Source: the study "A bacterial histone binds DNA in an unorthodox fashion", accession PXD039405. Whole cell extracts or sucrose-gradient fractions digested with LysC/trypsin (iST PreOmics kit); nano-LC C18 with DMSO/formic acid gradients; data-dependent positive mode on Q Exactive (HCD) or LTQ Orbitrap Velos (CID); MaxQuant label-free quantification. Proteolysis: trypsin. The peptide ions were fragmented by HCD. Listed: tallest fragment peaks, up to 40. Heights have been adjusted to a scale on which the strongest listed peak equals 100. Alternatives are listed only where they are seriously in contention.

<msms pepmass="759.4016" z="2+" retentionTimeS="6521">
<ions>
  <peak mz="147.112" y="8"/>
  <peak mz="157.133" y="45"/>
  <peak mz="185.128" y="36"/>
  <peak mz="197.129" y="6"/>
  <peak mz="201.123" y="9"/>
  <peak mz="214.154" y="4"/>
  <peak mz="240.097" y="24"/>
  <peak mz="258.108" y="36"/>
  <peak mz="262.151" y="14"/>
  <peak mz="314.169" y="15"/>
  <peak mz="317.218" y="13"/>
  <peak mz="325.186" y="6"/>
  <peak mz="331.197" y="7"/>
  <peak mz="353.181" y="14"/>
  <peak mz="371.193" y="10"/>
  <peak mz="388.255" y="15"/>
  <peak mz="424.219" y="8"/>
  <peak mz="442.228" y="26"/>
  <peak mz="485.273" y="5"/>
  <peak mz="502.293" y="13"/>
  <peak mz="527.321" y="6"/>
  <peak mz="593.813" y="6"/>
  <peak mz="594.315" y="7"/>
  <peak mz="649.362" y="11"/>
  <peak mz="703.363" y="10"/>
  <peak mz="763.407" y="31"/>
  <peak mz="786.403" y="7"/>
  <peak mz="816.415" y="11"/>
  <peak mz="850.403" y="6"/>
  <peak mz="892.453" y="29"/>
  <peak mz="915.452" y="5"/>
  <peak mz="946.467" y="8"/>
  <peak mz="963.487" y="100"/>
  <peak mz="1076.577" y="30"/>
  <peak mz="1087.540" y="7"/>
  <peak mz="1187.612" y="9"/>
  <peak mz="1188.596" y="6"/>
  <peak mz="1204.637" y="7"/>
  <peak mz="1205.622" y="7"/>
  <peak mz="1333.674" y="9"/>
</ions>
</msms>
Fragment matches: 147.11 y(1) +K, 317.22 y(3) +GL, 388.26 y(4) +A, 502.29 y(5) +N, 649.36 y(6) +F, 763.41 y(7) +N, 892.45 y(8) +E, 963.49 y(9) +A, 1076.58 y(10) +I, 1204.64 y(11) +Q, 1333.67 y(12) +E, 185.13 b(2) +AI, 314.17 b(3) +E, 442.23 b(4) +Q, 485.27 y(5)-NH3, 946.47 y(9)-NH3, 1187.61 y(11)-NH3, 593.81 y(11)-H2O^2, 424.22 b(4)-H2O, 157.13 a(2), 240.10 internal EQ-H2O, 258.11 internal EQ, 353.18 internal IEQ-H2O, 371.19 internal IEQ, 594.32 y(11)-H2O^2 isotope
Proposed peptide: AIEQIAENFNAGLK - confident, 99%
Mods: none | Chemical formula: C67H108N18O22 | Monoisotopic mass: 1516.7886 Da | Mass error: +0.1 ppm | Share of listed intensity explained: 82% | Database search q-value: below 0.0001 | Residues whose order the peaks leave open: A1-I2, G12-L13